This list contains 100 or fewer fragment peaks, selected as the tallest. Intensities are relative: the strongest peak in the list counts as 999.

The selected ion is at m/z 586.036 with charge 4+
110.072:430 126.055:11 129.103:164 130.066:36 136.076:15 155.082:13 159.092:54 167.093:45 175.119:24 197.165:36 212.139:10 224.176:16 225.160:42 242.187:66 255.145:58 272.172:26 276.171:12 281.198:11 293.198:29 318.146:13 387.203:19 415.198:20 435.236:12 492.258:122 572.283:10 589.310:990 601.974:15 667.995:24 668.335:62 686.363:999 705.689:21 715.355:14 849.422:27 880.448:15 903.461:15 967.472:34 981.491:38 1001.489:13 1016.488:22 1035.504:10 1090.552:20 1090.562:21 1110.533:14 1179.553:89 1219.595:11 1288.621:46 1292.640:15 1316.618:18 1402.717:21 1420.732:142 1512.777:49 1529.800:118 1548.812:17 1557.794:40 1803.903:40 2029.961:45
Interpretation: KLS[+79.9663]EPSRPNVWSGHPPGYPR (prob. 0.90) or KLSEPS[+79.9663]RPNVWSGHPPGYPR (prob. 0.05)
The fragments leave the site open.
Molecular formula: C102H154N31O31P
Calculated monoisotopic mass: 2340.1165 Da
Explained intensity: 75%
Source protein: Mitogen-activated protein kinase kinase kinase 7 (A0A913XZ25)
Position in protein: 702-721
Organism: Exaiptasia diaphana
Measured neutral mass: 2340.115 Da
Residues whose order the peaks leave open: K1-L2, S3-E4, S6-W11, G13-H14
Assignments (first sequence): 110.072 = imm H, 136.076 = imm Y, 155.082 = internal-PG, 159.092 = imm W, 175.119 = y1, 224.176 = b2-H2O, 225.160 = b2-NH3, 242.187 = b2, 255.145 = y2-NH3, 272.172 = y2, 318.146 = b5 2+, 415.198 = internal-PPGY, 435.236 = y3, 492.258 = y4, 572.283 = y5-NH3, 589.310 = y5, 601.974 = y16 3+, 686.363 = y6, 880.448 = y8, 967.472 = y9, 1001.489 = y18-H3PO4 2+, 1420.732 = b13-H3PO4, 1557.794 = b14-H3PO4, 1803.903 = y16

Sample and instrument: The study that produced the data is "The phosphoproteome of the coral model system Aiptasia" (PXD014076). The sample was prepared from Exaiptasia diaphana. Recorded for this sample: material: whole anemones; extract: TiO2 phosphopeptide enrichment after high pH fractionation. The enzyme used for digestion was trypsin. Note that fragments of known charge are reported as if singly charged.